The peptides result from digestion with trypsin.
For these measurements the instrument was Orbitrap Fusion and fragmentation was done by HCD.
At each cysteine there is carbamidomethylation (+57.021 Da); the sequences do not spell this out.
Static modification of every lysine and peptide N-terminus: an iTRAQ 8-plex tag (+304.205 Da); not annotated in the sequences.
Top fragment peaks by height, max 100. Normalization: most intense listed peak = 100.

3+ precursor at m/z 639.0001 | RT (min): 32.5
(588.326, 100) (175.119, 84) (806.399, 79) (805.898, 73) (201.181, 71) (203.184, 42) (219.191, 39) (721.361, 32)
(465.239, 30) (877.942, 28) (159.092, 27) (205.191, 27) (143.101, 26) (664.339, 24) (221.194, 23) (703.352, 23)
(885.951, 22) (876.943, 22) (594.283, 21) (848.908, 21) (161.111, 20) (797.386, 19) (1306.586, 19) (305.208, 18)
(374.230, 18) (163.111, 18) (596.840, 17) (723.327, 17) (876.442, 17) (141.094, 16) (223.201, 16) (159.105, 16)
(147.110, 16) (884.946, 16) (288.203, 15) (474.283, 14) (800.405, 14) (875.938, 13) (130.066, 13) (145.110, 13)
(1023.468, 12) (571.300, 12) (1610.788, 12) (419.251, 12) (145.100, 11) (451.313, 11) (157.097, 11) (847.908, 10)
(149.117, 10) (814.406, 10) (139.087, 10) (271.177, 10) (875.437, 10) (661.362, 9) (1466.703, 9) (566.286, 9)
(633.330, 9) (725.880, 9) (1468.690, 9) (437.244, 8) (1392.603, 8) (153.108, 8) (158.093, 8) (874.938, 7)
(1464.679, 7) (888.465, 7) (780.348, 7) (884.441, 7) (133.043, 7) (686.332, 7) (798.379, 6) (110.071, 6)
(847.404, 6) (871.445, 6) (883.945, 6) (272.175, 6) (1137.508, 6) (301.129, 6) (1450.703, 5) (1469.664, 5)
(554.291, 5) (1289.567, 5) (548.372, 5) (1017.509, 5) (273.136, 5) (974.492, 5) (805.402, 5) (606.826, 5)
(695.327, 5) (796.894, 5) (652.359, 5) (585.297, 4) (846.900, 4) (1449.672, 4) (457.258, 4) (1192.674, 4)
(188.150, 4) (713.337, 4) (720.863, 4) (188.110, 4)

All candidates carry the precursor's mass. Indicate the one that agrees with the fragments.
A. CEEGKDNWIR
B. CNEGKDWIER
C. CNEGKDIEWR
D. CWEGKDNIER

CEEGKDNWIR (A).

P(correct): 99%
Ions assigned: 588.326 [y4], 175.119 [y1], 806.399 [b8-17^2+ isotope], 805.898 [b8-17^2+], 721.361 [b7^2+], 465.239 [b1], 159.092 [W immonium], 664.339 [b6^2+], 703.352 [y5], 594.283 [b2], 596.840 [y7^2+], 723.327 [b3], 288.203 [y2], 474.283 [y3], 571.300 [y4-17], 1610.788 [b8-17], 814.406 [b8^2+], 271.177 [y2-17], 661.362 [y8^2+], 566.286 [a2], 633.330 [parent-17^3+], 725.880 [y9^2+], 437.244 [a1], 158.093 [y1-17], 780.348 [b4], 133.043 [C(cam) immonium], 686.332 [y5-17], 805.402 [b8-18^2+], 606.826 [b5^2+], 695.327 [a3], 652.359 [y8-18^2+], 457.258 [y3-17], 1192.674 [y7]